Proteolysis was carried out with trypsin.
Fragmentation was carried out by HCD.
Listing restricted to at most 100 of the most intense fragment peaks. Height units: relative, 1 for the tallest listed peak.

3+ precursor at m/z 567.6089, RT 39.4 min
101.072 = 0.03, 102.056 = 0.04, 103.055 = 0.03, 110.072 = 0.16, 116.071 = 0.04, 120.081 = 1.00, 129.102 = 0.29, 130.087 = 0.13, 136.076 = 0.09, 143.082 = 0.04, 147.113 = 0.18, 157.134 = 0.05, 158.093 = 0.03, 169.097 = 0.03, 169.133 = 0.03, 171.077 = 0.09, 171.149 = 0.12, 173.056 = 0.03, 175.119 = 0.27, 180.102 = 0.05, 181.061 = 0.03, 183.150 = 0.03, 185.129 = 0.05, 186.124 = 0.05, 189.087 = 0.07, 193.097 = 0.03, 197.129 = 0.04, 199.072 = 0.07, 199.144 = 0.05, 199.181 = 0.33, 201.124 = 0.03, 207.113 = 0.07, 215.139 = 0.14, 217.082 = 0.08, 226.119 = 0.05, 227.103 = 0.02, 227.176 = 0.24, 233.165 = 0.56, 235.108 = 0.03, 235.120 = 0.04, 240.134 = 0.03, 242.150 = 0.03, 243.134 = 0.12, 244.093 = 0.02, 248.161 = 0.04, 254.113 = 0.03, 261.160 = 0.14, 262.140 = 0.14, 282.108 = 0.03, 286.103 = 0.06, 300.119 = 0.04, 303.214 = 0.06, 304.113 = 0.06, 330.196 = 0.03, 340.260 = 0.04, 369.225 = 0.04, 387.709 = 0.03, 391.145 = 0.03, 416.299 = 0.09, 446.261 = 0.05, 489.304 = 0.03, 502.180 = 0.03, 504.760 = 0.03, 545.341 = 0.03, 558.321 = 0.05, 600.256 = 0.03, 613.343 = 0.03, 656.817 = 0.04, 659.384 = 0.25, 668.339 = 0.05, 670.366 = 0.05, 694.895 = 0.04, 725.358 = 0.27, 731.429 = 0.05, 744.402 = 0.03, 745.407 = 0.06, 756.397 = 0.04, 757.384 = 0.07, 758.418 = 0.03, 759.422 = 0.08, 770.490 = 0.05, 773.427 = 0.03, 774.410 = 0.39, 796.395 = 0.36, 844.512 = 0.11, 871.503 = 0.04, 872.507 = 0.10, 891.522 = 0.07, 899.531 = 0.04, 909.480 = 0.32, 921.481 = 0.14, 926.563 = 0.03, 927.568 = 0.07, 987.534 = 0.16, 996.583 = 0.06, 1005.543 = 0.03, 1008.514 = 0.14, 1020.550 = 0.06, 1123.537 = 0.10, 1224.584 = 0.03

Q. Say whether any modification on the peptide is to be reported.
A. Yes. What should be reported: deamidation on N9.

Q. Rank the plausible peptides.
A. FLESTDSFN[+0.9840]NELKR
Conf.: high
Lower-ranked matches: none close

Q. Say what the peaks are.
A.
* 175.119 = y(1)
* 303.214 = y(2)
* 416.299 = y(3)
* 545.341 = y(4)
* 659.384 = y(5)
* 330.196 = y(5)²⁺
* 774.410 = y(6)
* 387.709 = y(6)²⁺
* 921.481 = y(7)
* 1008.514 = y(8)
* 504.760 = y(8)²⁺
* 1123.537 = y(9)
* 1224.584 = y(10)
* 261.160 = b(2)
* 158.093 = y(1)-NH3
* 756.397 = y(6)-H2O
* 757.384 = y(6)-NH3
* 233.165 = a(2)
* 286.103 = int. STD-H2O
* 304.113 = int. STD
* 391.145 = int. STDS
* 102.056 = imm(E)
* 120.081 = imm(F)

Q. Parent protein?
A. SWI/SNF-related matrix-associated actin-dependent regulator of chromatin subfamily E member 1 (SMARCE1, Q969G3, Homo sapiens), residues 259 to 272 (not unique: other genes encoding it, 1).

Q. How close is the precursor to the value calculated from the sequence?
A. Expected m/z 567.6091; deviation -0.3 ppm.

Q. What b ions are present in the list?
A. b2.

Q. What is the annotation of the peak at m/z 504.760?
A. The peak at m/z 504.760 is y(8)²⁺: the last 8 residues (SFNNELKR), charge 2+.